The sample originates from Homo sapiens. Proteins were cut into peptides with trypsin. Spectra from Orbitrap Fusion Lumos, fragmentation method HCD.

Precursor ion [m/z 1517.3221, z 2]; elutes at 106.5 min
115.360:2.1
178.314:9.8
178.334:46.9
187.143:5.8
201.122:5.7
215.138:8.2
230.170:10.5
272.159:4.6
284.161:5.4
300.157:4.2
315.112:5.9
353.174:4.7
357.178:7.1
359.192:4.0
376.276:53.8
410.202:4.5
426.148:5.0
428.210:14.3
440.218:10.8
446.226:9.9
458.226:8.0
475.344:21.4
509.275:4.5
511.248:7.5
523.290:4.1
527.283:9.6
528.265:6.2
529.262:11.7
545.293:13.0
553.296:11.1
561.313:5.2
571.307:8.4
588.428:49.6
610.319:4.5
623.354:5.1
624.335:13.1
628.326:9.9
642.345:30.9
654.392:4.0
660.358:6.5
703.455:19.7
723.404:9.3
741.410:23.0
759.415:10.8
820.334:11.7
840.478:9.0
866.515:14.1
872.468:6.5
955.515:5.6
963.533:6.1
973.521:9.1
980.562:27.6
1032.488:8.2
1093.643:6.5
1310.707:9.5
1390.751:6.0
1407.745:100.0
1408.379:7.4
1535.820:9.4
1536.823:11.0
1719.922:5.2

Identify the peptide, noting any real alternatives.
TISSSLAVVDLIDAIQPGC[+57.0215]INYDLVK[+229.1629] (prob. 0.99)

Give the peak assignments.
187.143 is a2; 201.122 is internal IS; 215.138 is b2; 230.170 is tag ion; 272.159 is internal SLA; 284.161 is b3-H2O; 300.157 is internal IDA; 315.112 is internal PGC[+57.0215]; 359.192 is internal SSLA; 376.276 is y1; 458.226 is b5-H2O; 475.344 is y2; 571.307 is b6-H2O; 588.428 is y3; 642.345 is b7-H2O; 660.358 is b7; 703.455 is y4; 741.410 is b8-H2O; 759.415 is b8; 840.478 is b9-H2O; 866.515 is y5; 955.515 is b10-H2O; 963.533 is y6-NH3; 973.521 is b10; 980.562 is y6; 1093.643 is y7; 1310.707 is y9; 1407.745 is y10; 1535.820 is y11; 1536.823 is y11 iso1; 1719.922 is y13

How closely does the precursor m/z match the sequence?
Calculated m/z: 1517.3226; error: -0.3 ppm.

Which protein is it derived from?
Plastin-3 (PLS3, P13797), residues 548 to 573.